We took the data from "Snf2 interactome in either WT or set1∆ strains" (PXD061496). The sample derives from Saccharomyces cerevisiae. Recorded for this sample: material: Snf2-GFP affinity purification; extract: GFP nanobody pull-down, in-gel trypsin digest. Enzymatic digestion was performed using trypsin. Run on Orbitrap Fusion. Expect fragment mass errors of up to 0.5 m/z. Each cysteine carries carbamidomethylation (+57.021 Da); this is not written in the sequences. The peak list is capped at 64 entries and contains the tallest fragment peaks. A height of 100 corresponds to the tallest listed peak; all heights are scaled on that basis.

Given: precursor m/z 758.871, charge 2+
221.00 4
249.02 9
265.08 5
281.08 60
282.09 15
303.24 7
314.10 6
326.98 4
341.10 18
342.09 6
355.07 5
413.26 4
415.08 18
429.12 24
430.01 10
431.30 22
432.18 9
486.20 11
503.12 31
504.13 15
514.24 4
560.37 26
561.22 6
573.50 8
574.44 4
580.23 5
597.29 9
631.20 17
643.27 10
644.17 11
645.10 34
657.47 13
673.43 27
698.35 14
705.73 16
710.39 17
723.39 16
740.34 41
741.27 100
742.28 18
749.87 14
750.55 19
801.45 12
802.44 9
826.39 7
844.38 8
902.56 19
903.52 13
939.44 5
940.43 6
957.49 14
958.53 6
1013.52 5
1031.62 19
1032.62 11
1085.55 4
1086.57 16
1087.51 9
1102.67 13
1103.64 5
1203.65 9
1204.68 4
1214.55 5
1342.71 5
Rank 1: GQQTAQ[Deamidated]TQLEQQR
Match confidence: 0.65
Also possible: GQQTAQTQ[Deamidated]LEQQR (confidence 0.30)
The site of the modification is ambiguous.
From protein: SWI/SNF chromatin-remodeling complex subunit SNF5 (SNF5, P18480) | Residues: 175-187 | Species: Saccharomyces cerevisiae | Precursor neutral mass: 1515.727 Da
Peak annotations for the leading candidate:
| m/z | ion |
|---|---|
| 673.43 | y5 |
| 560.37 | y4 |
| 431.30 | y3 |
| 902.56 | y7 |
| 1031.62 | y8 |
| 1086.57 | b10 |
| 749.87 | precursor-18^2 |
| 698.35 | b7-18 |
| 957.49 | b9 |
| 657.47 | y11-18^2 |
| 903.52 | y7 isotope |
| 1102.67 | y9 |
| 801.45 | y6 |
| 1032.62 | y8 isotope |
| 486.20 | b5 |
| 1203.65 | y10 |
| 1087.51 | b10 isotope |
| 597.29 | b6-18 |
| 432.18 | y3 isotope |
| 844.38 | b8 |
| 303.24 | y2 |
| 826.39 | b8-18 |
| 561.22 | y4 isotope |
| 940.43 | b9-17 |
| 958.53 | b9 isotope |
| 314.10 | b3 |
| 1013.52 | y8-18 |
| 1103.64 | y9 isotope |
| 1342.71 | b12 |
| 939.44 | b9-18 |
| 1214.55 | b11 |
| 413.26 | y3-18 |
| 1085.55 | y9-17 |
| 1204.68 | y10 isotope |